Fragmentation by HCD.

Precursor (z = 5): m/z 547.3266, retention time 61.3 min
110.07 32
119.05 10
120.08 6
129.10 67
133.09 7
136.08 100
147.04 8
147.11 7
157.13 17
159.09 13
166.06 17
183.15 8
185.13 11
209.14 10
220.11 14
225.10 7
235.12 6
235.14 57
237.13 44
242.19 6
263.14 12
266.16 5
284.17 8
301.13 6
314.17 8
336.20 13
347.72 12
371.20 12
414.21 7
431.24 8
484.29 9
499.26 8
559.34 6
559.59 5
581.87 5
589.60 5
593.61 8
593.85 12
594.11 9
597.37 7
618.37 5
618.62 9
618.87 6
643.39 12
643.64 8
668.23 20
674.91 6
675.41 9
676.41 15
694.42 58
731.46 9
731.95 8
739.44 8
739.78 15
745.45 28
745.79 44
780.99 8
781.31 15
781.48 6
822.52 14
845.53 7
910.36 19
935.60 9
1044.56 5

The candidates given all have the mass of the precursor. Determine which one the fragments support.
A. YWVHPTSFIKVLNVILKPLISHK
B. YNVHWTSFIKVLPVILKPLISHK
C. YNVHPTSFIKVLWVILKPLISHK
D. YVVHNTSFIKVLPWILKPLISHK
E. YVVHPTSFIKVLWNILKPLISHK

Choice E (YVVHPTSFIKVLWNILKPLISHK).

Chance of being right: 99%
Matched peaks: Imm-H 110.07, Imm-F 120.08, y1-H2O 129.10, Imm-Y 136.08, y1 147.11, Imm-W 159.09, int. VH-CO 209.14, int. SH 225.10, int. HP 235.12, a2 235.14, int. VH 237.13, int. IK 242.19, b2 263.14, y2-H2O 266.16, y2 284.17, int. WN 301.13, int. VVH 336.20, y6++ 347.72, y3 371.20, int. LWN 414.21, y4 484.29, b4 499.26, y10++ 581.87, y5 597.37, y11++ 674.91, y11++ isotope 675.41, y6-H2O 676.41, y6 694.42, y12++ 731.46, y19+++ 745.45, y19+++ isotope 745.79, y13++ 780.99, y7 822.52, y8 935.60